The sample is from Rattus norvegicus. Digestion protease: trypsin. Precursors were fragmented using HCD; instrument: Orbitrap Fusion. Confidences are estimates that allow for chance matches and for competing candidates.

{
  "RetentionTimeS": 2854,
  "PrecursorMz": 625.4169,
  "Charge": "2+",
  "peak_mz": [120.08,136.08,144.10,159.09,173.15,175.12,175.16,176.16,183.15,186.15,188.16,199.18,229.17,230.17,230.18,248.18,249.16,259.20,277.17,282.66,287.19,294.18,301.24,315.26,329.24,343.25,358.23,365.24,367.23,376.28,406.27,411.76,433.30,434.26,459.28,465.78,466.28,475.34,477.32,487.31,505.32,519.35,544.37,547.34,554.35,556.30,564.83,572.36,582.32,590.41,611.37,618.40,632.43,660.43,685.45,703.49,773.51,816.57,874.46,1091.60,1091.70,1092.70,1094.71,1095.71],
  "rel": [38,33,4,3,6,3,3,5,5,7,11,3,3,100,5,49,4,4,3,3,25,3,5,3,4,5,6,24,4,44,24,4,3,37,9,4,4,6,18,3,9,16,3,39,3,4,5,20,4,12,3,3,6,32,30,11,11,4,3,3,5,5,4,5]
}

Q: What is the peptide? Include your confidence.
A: (tmt)-GFLLLTK(tmt), probability 0.99

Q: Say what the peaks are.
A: whole tag = 230.17 | y1+ = 376.28 | b3+ = 547.34 | F immonium = 120.08 | b2+ = 434.26 | b4+ = 660.43 | b1+ = 287.19 | a2+ = 406.27 | y2+ = 477.32 | a3+ = 519.35 | y3+ = 590.41 | y4+ = 703.49 | b5+ = 773.51 | a4+ = 632.43 | y5+ = 816.57 | a1+ = 259.20

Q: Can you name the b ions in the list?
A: b1, b2, b3, b4 and b5.